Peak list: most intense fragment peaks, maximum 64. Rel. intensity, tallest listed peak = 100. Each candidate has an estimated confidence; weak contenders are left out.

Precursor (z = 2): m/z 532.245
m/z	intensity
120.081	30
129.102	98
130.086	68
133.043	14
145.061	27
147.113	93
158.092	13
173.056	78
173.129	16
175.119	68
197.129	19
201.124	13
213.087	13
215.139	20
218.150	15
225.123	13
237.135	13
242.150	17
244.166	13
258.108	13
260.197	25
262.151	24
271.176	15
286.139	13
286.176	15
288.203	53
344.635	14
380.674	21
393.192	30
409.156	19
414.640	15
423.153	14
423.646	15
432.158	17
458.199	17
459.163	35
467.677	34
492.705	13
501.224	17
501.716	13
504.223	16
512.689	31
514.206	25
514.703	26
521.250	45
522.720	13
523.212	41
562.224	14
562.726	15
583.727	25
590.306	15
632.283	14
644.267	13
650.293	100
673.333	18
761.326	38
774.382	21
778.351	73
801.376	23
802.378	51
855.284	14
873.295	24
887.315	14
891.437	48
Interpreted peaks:
  175.119 y1
  262.151 y2
  393.192 y3
  521.250 y4
  650.293 y5
  778.351 y6
  891.437 y7
  173.056 b1
  286.139 b2
  158.092 y1-NH3
  504.223 y4-NH3
  632.283 y5-H2O
  761.326 y6-NH3
  380.674 y6-H2O^2
  145.061 a1
Top candidate: [+43.0058]-ELQEQMSR (firm)
PTMs: carbamylation on the N-terminus; Monoisotopic mass: 1062.4764 Da; Bond coverage: 7 of 7; Organism: Homo sapiens

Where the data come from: The biological source of the sample is Homo sapiens. Sample details: clinical group: histologically normal; time: adult; material: CD4+ T cells; extract: basic reversed-phase peptide fractionation; method: basic reversed-phase fractionation, LTQ Orbitrap Elite; fraction: 07. Protease used: trypsin. Fragmentation type: HCD.